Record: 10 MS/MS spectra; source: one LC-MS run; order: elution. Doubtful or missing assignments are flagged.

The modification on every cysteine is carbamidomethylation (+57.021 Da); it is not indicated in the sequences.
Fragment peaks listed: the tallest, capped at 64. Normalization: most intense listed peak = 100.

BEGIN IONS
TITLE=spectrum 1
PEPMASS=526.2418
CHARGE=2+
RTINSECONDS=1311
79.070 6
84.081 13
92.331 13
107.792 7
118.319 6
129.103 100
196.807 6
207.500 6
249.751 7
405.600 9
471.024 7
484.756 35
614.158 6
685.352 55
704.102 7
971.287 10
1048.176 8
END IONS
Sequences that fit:
#1 KDCEDSLGK - 0.60
Fragment ions: 84.081 immonium K-NH3 | 129.103 y1-H2O

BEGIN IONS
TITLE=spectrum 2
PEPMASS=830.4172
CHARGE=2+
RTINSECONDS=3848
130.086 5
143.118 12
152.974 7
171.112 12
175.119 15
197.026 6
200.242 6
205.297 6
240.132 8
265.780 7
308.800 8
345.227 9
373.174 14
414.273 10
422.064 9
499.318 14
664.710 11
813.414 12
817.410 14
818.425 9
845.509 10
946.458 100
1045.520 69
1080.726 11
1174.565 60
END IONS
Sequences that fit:
#1 VASDLEVEQNTEAVR - 0.99
Fragment ions: 143.118 a2 | 171.112 b2 | 175.119 y1 | 240.132 b3-H2O | 345.227 y3 | 373.174 b4 | 817.410 y7 | 946.458 y8 | 1045.520 y9 | 1174.565 y10

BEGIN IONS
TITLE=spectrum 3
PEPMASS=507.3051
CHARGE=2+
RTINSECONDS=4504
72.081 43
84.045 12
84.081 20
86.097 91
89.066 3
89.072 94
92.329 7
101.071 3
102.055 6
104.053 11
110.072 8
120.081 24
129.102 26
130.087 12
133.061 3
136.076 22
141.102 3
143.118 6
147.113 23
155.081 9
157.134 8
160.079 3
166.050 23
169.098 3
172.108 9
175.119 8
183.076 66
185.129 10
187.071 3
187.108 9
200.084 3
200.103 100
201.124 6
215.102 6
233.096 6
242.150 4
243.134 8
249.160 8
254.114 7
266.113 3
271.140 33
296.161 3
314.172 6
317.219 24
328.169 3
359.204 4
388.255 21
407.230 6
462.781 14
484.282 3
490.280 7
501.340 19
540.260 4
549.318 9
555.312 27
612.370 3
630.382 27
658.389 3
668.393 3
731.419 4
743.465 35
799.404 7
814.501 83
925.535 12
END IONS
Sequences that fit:
#1 AQALELAGLK - 0.99
Fragment ions: 84.045 immonium E-H2O | 84.081 immonium K-NH3 | 86.097 immonium L/I | 101.071 immonium Q | 102.055 immonium E | 129.102 y1-H2O | 130.087 y1-NH3 | 147.113 y1 | 157.134 internal AL-CO | 172.108 a2 | 183.076 b2-NH3 | 185.129 internal AL | 200.103 b2 | 242.150 internal LAG | 243.134 internal LE | 254.114 b3-NH3 | 271.140 b3 | 296.161 internal ALE-H2O | 314.172 internal ALE | 317.219 y3 | 388.255 y4 | 462.781 y9-H2O²⁺ | 501.340 y5 | 612.370 y6-H2O | 630.382 y6 | 743.465 y7 | 814.501 y8 | 925.535 y9-NH3

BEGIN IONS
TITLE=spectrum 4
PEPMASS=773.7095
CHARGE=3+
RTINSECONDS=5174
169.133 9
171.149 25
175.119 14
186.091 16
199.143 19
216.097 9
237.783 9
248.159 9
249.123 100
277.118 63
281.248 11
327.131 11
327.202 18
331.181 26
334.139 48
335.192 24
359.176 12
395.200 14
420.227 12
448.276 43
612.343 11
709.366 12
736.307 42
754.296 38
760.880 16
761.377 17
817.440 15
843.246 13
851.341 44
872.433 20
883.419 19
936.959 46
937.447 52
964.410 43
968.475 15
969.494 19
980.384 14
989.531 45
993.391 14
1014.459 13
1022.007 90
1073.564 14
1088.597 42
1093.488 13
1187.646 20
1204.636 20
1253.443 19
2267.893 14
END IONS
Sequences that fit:
#1 FEGLETDADHNSNQSLLLSTK - 0.90
Fragment ions: 216.097 internal QS | 248.159 y2 | 249.123 a2 | 277.118 b2 | 334.139 b3 | 335.192 y3 | 448.276 y4 | 872.433 y16²⁺ | 936.959 y17²⁺ | 1022.007 y19²⁺ | 1073.564 y10-NH3 | 1187.646 y11-NH3 | 1204.636 y11

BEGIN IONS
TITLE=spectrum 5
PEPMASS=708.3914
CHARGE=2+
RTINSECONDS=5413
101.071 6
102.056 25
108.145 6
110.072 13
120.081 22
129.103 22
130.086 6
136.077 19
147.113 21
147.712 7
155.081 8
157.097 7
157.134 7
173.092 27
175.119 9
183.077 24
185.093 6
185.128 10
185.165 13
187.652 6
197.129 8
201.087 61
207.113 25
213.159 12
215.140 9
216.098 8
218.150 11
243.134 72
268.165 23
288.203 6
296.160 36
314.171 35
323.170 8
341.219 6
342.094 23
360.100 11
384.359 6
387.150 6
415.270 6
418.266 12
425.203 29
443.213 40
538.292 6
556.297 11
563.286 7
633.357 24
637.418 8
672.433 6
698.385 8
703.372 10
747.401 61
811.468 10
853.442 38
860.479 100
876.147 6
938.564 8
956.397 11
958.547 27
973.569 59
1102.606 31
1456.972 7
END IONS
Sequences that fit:
#1 EALEILNTNSLAK - 0.99
Fragment ions: 102.056 a1 | 129.103 y1-H2O | 130.086 y1-NH3 | 147.113 y1 | 157.134 internal AL-CO | 173.092 a2 | 183.077 b2-H2O | 185.128 internal AL | 201.087 b2 | 215.140 internal LE-CO | 216.098 internal NT | 218.150 y2 | 243.134 internal LE | 296.160 b3-H2O | 314.171 b3 | 341.219 internal ILN | 418.266 y4 | 425.203 b4-H2O | 443.213 b4 | 538.292 b5-H2O | 556.297 b5 | 633.357 y6 | 747.401 y7 | 860.479 y8 | 973.569 y9 | 1102.606 y10

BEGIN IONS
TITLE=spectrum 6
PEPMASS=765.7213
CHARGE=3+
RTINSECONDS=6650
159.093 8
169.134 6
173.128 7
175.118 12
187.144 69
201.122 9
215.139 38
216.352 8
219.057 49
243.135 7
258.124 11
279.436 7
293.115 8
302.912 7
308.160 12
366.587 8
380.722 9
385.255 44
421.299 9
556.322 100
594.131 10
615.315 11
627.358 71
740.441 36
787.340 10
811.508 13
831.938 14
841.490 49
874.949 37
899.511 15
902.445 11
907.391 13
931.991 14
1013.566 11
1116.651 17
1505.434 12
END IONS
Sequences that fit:
#1 WALDNGYSPVTSYTIAPVANR - 0.90
Fragment ions: 159.093 immonium W | 175.118 y1 | 258.124 b2 | 556.322 y5 | 627.358 y6 | 740.441 y7 | 841.490 y8 | 907.391 b8

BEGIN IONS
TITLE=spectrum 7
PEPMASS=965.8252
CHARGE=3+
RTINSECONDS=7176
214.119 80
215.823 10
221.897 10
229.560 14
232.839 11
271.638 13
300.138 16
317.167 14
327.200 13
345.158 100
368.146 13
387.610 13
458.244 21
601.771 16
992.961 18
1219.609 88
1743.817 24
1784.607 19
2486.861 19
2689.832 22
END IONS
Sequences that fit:
#1 NVMIPATIAQLDNLQELCLHQCSVK - 0.60
Fragment ions: 214.119 b2 | 317.167 a3 | 345.158 b3 | 458.244 b4 | 1219.609 y21²⁺ | 1743.817 y14

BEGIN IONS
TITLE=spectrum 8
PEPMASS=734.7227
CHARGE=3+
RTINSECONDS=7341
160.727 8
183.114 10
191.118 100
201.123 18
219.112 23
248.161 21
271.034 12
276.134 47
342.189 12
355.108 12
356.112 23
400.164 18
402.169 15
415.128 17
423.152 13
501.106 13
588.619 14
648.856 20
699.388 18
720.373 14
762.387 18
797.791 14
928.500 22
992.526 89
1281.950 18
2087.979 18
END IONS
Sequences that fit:
#1 AFGADLISMHSLADVEVVVTK - 0.90
Fragment ions: 183.114 internal IS-H2O | 191.118 a2 | 201.123 internal IS | 219.112 b2 | 248.161 y2 | 276.134 b3 | 648.856 y12²⁺ | 928.500 y17²⁺ | 992.526 y19²⁺

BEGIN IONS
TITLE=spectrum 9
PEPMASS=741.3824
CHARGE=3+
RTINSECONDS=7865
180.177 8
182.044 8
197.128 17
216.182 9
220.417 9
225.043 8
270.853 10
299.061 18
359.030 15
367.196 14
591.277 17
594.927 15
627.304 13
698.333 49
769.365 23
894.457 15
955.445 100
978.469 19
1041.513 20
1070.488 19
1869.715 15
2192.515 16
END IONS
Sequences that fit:
#1 DPDVTVAPVFLLGESSVEYGK - 0.90
Fragment ions: 197.128 internal PV | 367.196 y3 | 627.304 b6 | 698.333 b7 | 769.365 y7 | 894.457 b9 | 955.445 y9 | 1041.513 b10

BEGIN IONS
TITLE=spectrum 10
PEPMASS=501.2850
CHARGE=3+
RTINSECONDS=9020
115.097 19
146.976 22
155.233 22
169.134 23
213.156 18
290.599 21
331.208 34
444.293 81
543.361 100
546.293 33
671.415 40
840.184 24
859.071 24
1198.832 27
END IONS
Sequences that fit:
#1 GDPVSYVLQVLVGR - 0.90
Fragment ions: 331.208 y3 | 444.293 y4 | 543.361 y5 | 546.293 internal PVSYV | 671.415 y6

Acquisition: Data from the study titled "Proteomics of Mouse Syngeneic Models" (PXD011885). Taxonomy: Mus musculus. Ten commonly used mouse syngeneic tumor models were characterised by proteomics, alongside genomics and transcriptomics, to compare them with human tumors for immuno-oncology model selection. Cells grown in vitro and tumors grown in immunocompetent strain-matched mice were split into membrane-enriched and soluble fractions. These runs are membrane fractions, one per model. Sample conditions: strain: LLCsr; tumor type: lung cancer; extract: membrane-enriched fraction. For digestion, trypsin was used. Run on Q Exactive, fragmented with HCD.